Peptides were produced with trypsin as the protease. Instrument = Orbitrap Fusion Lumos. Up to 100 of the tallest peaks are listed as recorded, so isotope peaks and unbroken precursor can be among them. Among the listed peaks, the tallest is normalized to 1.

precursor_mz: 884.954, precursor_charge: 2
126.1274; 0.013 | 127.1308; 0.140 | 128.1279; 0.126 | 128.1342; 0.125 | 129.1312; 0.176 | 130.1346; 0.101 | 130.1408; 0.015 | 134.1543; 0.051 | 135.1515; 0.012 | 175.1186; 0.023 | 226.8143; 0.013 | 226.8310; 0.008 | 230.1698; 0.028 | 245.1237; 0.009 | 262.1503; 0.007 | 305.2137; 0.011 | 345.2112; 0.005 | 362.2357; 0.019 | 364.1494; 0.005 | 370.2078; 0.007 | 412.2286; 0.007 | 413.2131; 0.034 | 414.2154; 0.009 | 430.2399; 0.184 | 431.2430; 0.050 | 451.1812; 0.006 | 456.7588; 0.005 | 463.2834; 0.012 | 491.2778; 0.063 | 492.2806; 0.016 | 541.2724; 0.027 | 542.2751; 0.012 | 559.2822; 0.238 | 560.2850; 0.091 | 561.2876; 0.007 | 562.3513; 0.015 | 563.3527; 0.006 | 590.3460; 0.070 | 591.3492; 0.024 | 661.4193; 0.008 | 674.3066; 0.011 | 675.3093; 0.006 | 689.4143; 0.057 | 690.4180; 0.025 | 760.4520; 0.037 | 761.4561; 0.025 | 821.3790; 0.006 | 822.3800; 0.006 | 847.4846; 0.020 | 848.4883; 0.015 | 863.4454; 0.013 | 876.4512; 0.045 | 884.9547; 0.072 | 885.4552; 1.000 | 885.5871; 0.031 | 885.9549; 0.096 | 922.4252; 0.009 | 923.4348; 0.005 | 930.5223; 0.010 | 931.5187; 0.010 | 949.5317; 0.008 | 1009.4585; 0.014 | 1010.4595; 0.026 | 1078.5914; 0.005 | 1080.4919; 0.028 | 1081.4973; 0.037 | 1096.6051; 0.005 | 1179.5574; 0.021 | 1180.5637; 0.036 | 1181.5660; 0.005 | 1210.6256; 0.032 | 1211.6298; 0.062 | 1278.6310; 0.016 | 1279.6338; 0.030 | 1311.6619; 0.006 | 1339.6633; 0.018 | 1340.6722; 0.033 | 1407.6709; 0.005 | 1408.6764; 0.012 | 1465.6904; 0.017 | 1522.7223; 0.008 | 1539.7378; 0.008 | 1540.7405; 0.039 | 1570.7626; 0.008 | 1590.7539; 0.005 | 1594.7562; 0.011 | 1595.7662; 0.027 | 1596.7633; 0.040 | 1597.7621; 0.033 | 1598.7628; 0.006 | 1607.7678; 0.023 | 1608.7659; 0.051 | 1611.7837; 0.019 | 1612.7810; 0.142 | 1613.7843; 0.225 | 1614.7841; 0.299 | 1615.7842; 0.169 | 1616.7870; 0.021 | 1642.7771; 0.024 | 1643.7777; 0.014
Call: (+304.21)-GEVVASTFDEPASR
Probability: 99%
Intensity explained: 45%
Bond coverage: 12 of 13
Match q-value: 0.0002
Precursor neutral mass: 1767.893 Da
Order not shown by the fragments: P11-A12
What each peak is:
ion	m/z
y5	559.2822
y4	430.2399
reporter ion	129.1312
reporter ion	127.1308
reporter ion	128.1279
reporter ion	128.1342
reporter ion	130.1346
y5 13C	560.2850
parent^2+	884.9547
b3	590.3460
b2	491.2778
b4	689.4143
reporter ion	134.1543
y4 13C	431.2430
b5	760.4520
y10 13C	1081.4973
y4-NH3	413.2131
b9	1210.6256
y10	1080.4919
y5-H2O	541.2724
b4 13C	690.4180
b5 13C	761.4561
b3 13C	591.3492
y1	175.1186
y11	1179.5574
b6	847.4846
b1	362.2357
b10	1339.6633
y12	1278.6310
b2 13C	492.2806
a3	562.3513
b6 13C	848.4883
reporter ion	130.1408
y9	1009.4585
reporter ion	126.1274
y5-H2O 13C	542.2751
a2	463.2834
reporter ion	135.1515
y6	674.3066
cleaved tag	305.2137
b7-H2O 13C	931.5187
b7-H2O	930.5223
y2-NH3	245.1237
y4-NH3 13C	414.2154
y8	922.4252
a4	661.4193
y5 13C2	561.2876
y2	262.1503
y4-H2O	412.2286
a3 13C	563.3527
y7	821.3790
internal STFD	451.1812
y6 13C	675.3093
y8 13C	923.4348
internal TFD	364.1494
y13	1407.6709